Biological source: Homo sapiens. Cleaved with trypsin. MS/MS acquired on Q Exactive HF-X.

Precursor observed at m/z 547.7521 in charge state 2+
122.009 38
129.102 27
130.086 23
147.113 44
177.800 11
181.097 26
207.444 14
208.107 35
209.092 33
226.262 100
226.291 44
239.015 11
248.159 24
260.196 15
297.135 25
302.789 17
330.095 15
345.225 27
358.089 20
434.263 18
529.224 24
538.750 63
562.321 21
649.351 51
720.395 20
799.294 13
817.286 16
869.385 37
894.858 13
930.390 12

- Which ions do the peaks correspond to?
  y1 at 147.113, y2 at 260.196, y4 at 434.263, y5 at 562.321, y6 at 649.351, y7 at 720.395, y8 at 869.385, y1-H2O at 129.102, y1-NH3 at 130.086, b2-H2O at 208.107, b2-NH3 at 209.092, b3-NH3 at 358.089, b8-H2O at 817.286, b9-H2O at 930.390, prec-H2O^2+ at 538.750

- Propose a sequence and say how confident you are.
    QPC(mmts)ASQSSLK (confidence 0.99)

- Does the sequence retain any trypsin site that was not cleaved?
  No missed sites.

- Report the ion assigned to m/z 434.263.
  m/z 434.263: y4, the last 4 residues (SSLK), charge 1+.